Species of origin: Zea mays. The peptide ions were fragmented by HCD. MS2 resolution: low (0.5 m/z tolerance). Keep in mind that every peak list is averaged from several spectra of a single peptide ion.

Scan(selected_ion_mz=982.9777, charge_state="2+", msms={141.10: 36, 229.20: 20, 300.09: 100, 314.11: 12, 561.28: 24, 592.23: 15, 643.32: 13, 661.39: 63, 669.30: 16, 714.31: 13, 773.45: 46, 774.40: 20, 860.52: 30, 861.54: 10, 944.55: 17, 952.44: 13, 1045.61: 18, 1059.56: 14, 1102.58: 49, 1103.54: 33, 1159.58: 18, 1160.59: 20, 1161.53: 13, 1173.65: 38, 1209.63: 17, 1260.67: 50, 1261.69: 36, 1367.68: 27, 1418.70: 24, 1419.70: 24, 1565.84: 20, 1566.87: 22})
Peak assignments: 561.28 y5+, 773.45 y7+, 860.52 y8+, 1045.61 y10+, 1102.58 y11+, 1173.65 y12+, 1260.67 y13+, 774.40 y7+ isotope, 861.54 y8+ isotope, 1103.54 y11+ isotope, 1261.69 y13+ isotope
Likeliest peptide: DDIDDMSAGNASVLTTVLK
P(correct): 90%
PTMs: none
Formula: C81H137N21O33S
Intensity explained: 41%
Protein's organism: Zea mays